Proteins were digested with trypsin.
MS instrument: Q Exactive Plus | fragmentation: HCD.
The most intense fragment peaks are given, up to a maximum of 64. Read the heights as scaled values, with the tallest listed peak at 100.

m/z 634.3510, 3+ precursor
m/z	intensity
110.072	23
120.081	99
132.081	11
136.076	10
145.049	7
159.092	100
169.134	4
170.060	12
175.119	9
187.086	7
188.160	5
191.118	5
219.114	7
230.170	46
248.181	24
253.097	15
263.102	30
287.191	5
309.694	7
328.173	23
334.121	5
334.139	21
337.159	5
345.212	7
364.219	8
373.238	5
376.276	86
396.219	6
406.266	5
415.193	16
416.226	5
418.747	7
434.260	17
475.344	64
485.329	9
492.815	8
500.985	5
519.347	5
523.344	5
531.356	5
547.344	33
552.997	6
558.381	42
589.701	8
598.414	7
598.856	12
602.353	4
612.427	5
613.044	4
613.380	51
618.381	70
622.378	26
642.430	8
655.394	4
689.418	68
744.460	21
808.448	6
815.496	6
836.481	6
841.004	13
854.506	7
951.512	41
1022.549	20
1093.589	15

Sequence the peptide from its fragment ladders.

At charge 3+, a precursor m/z of 634.3510 gives a neutral mass of 1900.031 Da.

y ions, from the C-terminus, starting at water plus a proton (19.018):
y1 376.276: +357.258 = K(+229.16)
y2 475.344: +99.068 = V
y3 622.378: +147.034 = M(+15.99)
Gap from the last y ion to MH+: 1278.66 = an unresolved gap

The b series goes from the N-terminus, and its starting value is a proton (1.007):
b1 287.191: +286.184 = G with the terminal +229.16
b2 434.260: +147.069 = F
b3 547.344: +113.084 = L/I
b4 618.381: +71.037 = A
b5 689.418: +71.037 = A
b6 836.481: +147.063 = F
b7 951.512: +115.031 = D
b8 1022.549: +71.037 = A
b9 1093.589: +71.040 = A

b 1093.589 plus y 622.378 differs from the neutral mass plus two protons by 186.08 = W

The matched sequence, [TMT6plex]-GFLAAFDAAWM[Oxidation]VK[TMT6plex], has a theoretical mass of 1900.032 Da. Note that the steps do not separate L from I.

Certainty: near certain
Fragment matches:
mz,ion
159.092,Imm-W
120.081,Imm-F
376.276,y1
618.381,b4
689.418,b5
475.344,y2
230.170,intact tag
558.381,y3-CH4SO
951.512,b7
547.344,b3
263.102,internal-FD
622.378,y3
334.139,internal-AFD
744.460,y4-CH4SO
1022.549,b8
434.260,b2
1093.589,b9
219.114,internal-AF
396.219,y4-NH3^2
815.496,y5-CH4SO
836.481,b6
287.191,b1
191.118,internal-AF-CO
334.121,internal-WM[Oxidation]
406.266,a2
519.347,a3